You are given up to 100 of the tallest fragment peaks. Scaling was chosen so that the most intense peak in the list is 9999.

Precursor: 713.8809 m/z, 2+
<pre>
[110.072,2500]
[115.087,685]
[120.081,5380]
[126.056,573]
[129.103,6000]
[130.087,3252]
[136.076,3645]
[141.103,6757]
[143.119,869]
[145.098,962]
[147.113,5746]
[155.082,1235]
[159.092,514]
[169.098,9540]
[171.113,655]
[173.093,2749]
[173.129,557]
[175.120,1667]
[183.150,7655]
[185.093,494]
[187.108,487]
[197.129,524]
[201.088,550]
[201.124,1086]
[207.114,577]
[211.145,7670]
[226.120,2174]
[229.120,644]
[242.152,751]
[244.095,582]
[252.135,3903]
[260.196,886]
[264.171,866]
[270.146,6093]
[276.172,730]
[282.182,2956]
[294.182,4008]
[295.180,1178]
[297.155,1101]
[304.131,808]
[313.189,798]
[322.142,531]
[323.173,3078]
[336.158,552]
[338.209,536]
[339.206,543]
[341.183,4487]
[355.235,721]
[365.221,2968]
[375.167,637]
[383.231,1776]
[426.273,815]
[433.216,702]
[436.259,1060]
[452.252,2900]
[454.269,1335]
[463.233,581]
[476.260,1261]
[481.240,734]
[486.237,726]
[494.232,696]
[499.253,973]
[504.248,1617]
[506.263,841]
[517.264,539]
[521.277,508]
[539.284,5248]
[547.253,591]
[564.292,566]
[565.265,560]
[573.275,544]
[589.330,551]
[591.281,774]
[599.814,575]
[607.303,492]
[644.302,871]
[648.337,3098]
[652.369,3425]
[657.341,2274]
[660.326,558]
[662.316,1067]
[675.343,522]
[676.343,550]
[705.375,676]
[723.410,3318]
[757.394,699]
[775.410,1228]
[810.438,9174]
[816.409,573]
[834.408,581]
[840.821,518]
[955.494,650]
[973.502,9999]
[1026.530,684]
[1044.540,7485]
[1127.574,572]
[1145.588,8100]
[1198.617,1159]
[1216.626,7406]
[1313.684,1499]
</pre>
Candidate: LPATAYSALSSAFK
Probability correct: 99%
Modifications: none
Chemical formula: C66H103N15O20
Error: -2.2 ppm
Matched intensity: 81%
Backbone bonds with an ion: 13 of 13
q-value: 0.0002
Measured neutral mass: 1425.747 Da
Residues the ladder does not order: none
Peaks accounted for:
973.50,y9
169.10,internal PA
810.44,y8
1145.59,y11
211.15,b2
183.15,a2
1044.54,y10
1216.63,y12
141.10,internal PA-CO
270.15,internal PAT
129.10,y1-H2O
147.11,y1
120.08,immonium F
539.28,y5
341.18,internal PATA
294.18,y2
252.14,internal PAT-H2O
136.08,immonium Y
652.37,y6
723.41,y7
130.09,y1-NH3
648.34,y13-H2O^2+
365.22,y3
282.18,b3
452.25,y4
173.09,internal AT
657.34,y13^2+
383.23,b4
504.25,internal PATAY
1313.68,y13
454.27,b5
155.08,internal AT-H2O
1198.62,y12-H2O
201.12,internal LS
436.26,b5-H2O
145.10,internal AT-CO
264.17,b3-H2O
426.27,a5
304.13,internal AYS-H2O
591.28,internal PATAYS
276.17,y2-H2O
355.24,a4
757.39,b8-H2O
1026.53,y10-H2O
705.38,precursor-NH3^2+
955.49,y9-H2O
599.81,y12-H2O^2+
1127.57,y11-H2O
564.29,y11-H2O^2+
173.13,internal LS-CO
336.16,internal TAY
322.14,internal AYS
521.28,y5-H2O

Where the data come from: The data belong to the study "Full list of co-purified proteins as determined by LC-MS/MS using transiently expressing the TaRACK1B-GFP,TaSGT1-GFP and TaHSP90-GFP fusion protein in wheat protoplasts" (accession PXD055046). Taxon: Triticum aestivum. GFP-tagged wheat proteins TaRACK1B, TaSGT1 and TaHSP90 were transiently expressed in wheat protoplasts and immunoprecipitated to identify their co-purifying interacting proteins by LC-MS/MS. Each run holds the pull-down of one bait protein. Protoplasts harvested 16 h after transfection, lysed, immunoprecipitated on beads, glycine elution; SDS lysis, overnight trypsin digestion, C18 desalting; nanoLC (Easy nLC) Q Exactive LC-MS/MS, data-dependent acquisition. Sample details: material: protoplasts; genotype: transient expression of TaSGT1-GFP; treatment: bait TaSGT1-GFP; time: 16 h after transfection; extract: immunoprecipitation eluate. The enzyme used for digestion was trypsin. Note that fragmentation was by HCD.